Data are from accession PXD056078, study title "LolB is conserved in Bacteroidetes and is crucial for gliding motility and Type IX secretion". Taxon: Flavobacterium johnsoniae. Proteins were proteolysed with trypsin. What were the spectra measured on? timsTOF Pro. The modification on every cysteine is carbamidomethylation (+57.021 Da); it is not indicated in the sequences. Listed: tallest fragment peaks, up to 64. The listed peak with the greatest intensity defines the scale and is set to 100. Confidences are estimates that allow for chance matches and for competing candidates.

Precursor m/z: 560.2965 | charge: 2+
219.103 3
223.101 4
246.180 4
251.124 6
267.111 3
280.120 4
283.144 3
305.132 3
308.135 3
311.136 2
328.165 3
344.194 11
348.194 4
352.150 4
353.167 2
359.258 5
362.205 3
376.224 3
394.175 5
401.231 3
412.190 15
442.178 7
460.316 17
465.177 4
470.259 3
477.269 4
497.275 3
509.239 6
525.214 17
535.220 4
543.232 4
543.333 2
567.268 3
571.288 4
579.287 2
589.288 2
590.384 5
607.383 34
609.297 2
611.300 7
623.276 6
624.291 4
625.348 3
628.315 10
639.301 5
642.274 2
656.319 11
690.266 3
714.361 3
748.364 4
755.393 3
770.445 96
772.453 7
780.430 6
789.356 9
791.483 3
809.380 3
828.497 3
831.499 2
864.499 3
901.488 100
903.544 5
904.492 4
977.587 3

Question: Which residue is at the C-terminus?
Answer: K, that is, lysine.

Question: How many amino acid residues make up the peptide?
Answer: 9 residues.

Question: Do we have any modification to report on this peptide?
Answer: None to report.

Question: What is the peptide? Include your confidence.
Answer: AFMYFTLVK
Confidence: 99%
Next best: n/a

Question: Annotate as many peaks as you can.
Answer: y2 246.180 | YFT-H2O internal 394.175 | YFT internal 412.190 | FMY internal 442.178 | y4 460.316 | MYFT internal 543.232 | y5 607.383 | b5-H2O 642.274 | y6 770.445 | y7 901.488